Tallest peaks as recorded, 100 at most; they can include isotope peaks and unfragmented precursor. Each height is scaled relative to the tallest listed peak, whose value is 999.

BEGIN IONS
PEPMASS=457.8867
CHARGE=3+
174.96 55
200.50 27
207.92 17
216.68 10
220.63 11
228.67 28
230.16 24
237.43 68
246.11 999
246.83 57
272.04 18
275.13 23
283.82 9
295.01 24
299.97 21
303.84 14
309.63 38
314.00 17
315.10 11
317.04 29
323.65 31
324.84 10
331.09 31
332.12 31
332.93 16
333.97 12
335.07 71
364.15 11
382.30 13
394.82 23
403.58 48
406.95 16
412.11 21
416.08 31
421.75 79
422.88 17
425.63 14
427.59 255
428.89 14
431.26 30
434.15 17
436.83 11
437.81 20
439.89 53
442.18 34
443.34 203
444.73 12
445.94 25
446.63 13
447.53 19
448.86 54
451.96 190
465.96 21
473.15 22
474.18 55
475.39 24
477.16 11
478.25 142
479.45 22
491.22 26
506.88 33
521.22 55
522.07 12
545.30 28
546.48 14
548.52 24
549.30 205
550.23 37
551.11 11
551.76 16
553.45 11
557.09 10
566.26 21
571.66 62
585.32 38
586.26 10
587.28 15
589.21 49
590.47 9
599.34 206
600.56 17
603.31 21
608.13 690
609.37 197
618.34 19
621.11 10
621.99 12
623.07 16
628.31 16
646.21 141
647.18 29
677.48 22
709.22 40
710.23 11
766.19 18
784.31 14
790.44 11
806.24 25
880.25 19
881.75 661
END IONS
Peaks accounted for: y1 +R (174.96), y3 +C(cam)R (491.22), y3++ (246.11), y6++ +C(cam)GD (412.11), b2 +(tmt)-TF (478.25), b3 +A (549.30), b4 +C(cam) (709.22), b8++ (599.34), y5-NH3 (646.21), prec-H2O+++ (451.96), b3 M+1 (550.23), y5-NH3 M+1 (647.18), b4 M+1 (710.23)
Sequences that fit: {"(tmt)-TFAC(cam)GDC(cam)RR": "99%"}
Modifications: a TMT 6/10/11-plex tag on the N-terminus, carbamidomethylation on C4 and carbamidomethylation on C7
Chemical formula: C52[13C]4H91N18[15N]O17S2
Calculated monoisotopic mass: 1370.6386 Da
Error: -0.3 ppm
Share of listed intensity explained: 34%
Bonds covered: 5 of 8
Source protein: Glutamate synthase [NADH] (GLT1, Q12680)
Position in protein: 2086-2094
Protein's organism: Saccharomyces cerevisiae
Precursor neutral mass: 1370.638 Da

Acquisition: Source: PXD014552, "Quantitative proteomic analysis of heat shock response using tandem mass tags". Sample: Saccharomyces cerevisiae. The sample: run type: fraction series; method: TMT 2-plex, multinotch SPS-MS3, Orbitrap Fusion; fraction: fraction 17. Fragments were measured at unit resolution, so match them within 0.5 m/z.